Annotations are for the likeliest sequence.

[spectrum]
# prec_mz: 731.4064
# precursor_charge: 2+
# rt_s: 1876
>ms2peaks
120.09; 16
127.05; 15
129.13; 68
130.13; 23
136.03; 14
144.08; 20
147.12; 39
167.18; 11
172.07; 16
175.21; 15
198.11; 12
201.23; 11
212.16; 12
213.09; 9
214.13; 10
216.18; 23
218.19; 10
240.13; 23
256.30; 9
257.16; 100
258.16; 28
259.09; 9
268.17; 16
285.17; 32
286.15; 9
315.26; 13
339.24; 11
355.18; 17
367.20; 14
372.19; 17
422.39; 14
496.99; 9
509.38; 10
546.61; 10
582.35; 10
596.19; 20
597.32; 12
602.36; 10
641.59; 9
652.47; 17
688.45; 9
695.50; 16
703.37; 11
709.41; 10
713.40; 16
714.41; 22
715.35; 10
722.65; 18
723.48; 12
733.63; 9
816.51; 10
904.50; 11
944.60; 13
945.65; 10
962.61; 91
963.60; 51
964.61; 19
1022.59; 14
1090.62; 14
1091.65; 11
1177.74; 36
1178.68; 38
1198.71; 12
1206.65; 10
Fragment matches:
147.12	y1 +K
422.39	y3 +FQ
509.38	y4 +S
596.19	y5 +S
695.50	y6 +V
962.61	y9 +PGL
1090.62	y10 +K
1177.74	y11 +S
172.07	b1 +[Carbamidomethyl]-N
285.17	b2 +I
372.19	b3 +S
597.32	b5 +KP
129.13	y1-H2O
268.17	b2-NH3
355.18	b3-NH3
1022.59	b10-H2O
144.08	a1
257.16	a2
722.65	precursor-H2O++
120.09	imm. F
963.60	y9 iso1
1091.65	y10 iso1
Peptide matches:
1) [Carbamidomethyl]-NISKPGLVSSFQK (likely)
Precursor neutral mass: 1460.798 Da

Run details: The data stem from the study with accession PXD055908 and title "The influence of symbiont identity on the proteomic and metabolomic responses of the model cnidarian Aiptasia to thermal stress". Species: Exaiptasia diaphana. Sample details: material: host tissue fraction (symbionts removed). Digest: trypsin. Which instrument and fragmentation? Orbitrap Fusion Lumos and HCD. Low-resolution MS/MS; allow 0.5 m/z on fragment masses.